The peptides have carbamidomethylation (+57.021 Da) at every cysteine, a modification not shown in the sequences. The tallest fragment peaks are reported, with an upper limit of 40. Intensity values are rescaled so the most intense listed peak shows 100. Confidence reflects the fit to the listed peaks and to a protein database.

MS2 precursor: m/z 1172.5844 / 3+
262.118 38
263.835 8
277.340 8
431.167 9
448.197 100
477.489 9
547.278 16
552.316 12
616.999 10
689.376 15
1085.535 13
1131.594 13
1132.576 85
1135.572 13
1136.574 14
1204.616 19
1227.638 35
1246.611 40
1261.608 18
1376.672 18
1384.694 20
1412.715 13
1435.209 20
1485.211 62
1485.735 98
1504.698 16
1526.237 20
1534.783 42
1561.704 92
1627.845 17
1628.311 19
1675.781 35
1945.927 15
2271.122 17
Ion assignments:
b2 262.12
b3-NH3 431.17
b3 448.20
y4 552.32
y5 689.38
y9 1131.59
b20 2+ 1135.57
b10 1246.61
y26 2+ 1485.21
y12 1504.70
y27-NH3 2+ 1526.24
y27 2+ 1534.78
y13 1561.70
y17 1945.93
Suggested sequence: NFWVTTFVNHPQVSALLGEEDEEALHYLTR
P(correct): 90%
Modified residues: none | Elemental formula: C160H235N41O49 | Calculated mass: 3514.7157 Da | Mass error: +4.4 ppm | Protein match: Protein SET (SET, Q01105) | Protein positions: 93-122

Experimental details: Organism: Homo sapiens. Conditions of this sample: run type: fraction series; strain: MHCC97H; material: cells; health: hepatocellular carcinoma; method: Q Exactive, data-dependent LC-MS/MS; fraction: fraction 16. How were the ions fragmented? By HCD.